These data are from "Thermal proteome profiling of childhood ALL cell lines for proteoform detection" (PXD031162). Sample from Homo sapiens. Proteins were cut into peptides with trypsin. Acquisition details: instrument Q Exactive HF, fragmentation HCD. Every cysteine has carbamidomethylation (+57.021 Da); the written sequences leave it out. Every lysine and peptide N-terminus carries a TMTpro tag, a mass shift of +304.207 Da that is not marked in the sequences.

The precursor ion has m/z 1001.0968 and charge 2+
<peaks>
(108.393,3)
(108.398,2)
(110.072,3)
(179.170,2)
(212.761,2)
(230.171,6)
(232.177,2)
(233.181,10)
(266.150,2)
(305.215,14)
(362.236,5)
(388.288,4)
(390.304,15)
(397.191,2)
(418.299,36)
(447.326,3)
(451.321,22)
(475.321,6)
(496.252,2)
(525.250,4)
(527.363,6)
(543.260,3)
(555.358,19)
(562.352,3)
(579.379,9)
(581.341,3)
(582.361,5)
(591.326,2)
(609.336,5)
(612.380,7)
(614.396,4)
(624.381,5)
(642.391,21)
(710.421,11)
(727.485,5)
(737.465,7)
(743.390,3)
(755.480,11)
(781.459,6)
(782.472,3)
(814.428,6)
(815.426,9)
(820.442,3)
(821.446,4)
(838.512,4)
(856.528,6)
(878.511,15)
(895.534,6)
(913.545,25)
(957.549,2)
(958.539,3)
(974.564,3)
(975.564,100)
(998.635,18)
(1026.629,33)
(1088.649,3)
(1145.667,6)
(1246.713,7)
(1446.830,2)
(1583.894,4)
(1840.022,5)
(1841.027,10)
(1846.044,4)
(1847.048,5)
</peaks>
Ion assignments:
- 451.32: y(1) +K
- 579.38: y(2) +Q
- 710.42: y(3) +M
- 781.46: y(4) +A
- 878.51: y(5) +P
- 975.56: y(6) +P
- 1088.65: y(7) +L
- 1145.67: y(8) +G
- 1246.71: y(9) +T
- 1446.83: y(11) +SI
- 1583.89: y(12) +H
- 418.30: b(1) +I
- 555.36: b(2) +H
- 642.39: b(3) +S
- 755.48: b(4) +I
- 856.53: b(5) +T
- 913.55: b(6) +G
- 1026.63: b(7) +L
- 958.54: y(6)-NH3
- 624.38: b(3)-H2O
- 737.47: b(4)-H2O
- 838.51: b(5)-H2O
- 895.53: b(6)-H2O
- 390.30: a(1)
- 527.36: a(2)
- 614.40: a(3)
- 727.49: a(4)
- 998.64: a(7)
- 266.15: PPA internal
- 397.19: PPAM internal
- 525.25: PPAMQ internal
- 110.07: imm H
- 305.22: intact tag
Top candidate: IHSITGLPPAMQK
Confidence: near certain
Mods: only the fixed ones; Molecular formula: C78[13C]14H155N19[15N]4O23S; Calculated mass: 2000.1738 Da; Mass error: +2.6 ppm; Share of listed intensity explained: 77%; Bond coverage: 12 of 12; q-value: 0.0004; Source protein: Ubiquitin domain-containing protein UBFD1 (UBFD1, O14562); Protein positions: 114-126; Taxon: Homo sapiens